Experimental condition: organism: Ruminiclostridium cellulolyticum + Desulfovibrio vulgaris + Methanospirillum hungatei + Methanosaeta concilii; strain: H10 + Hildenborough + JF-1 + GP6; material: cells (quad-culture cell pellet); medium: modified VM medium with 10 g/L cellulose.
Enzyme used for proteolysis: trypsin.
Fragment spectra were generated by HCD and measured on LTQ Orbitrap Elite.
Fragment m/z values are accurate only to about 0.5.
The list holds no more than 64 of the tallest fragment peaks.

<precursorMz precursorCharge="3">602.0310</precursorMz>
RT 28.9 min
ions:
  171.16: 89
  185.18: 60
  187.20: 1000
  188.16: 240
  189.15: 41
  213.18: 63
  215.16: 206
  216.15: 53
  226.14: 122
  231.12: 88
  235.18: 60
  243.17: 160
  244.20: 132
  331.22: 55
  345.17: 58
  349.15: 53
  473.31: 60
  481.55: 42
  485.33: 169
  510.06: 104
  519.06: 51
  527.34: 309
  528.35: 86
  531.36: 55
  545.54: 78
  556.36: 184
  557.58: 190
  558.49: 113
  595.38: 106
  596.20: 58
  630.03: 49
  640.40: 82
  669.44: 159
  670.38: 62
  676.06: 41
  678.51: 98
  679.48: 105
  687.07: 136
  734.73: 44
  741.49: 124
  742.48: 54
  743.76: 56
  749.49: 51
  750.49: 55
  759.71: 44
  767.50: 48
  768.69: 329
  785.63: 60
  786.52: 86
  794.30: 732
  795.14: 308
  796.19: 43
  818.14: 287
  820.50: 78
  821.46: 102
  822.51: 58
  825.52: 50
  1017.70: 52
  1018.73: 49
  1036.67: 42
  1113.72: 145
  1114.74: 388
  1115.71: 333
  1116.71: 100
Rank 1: VLIKPAAQGTGVIAGGPVR
Confidence: very likely, 90%
Lower-ranked matches: n/a
Molecular formula: C81H142N24O22
Calculated monoisotopic mass: 1803.0731 Da
Bonds covered: 8 of 18
From protein: Small ribosomal subunit protein uS5 (rpsE, B8I7Z6)
Protein positions: 95-113
Annotated peaks: 185.18 -> a2, 213.18 -> b2, 243.17 -> y5 2+, 485.33 -> y5, 510.06 -> b11-H2O 2+, 519.06 -> b11 2+, 556.36 -> y6, 669.44 -> y7, 670.38 -> y7 M+1, 676.06 -> y15 2+, 750.49 -> y8-H2O, 768.69 -> y8, 821.46 -> b8, 822.51 -> b8 M+1, 825.52 -> y9, 1036.67 -> b11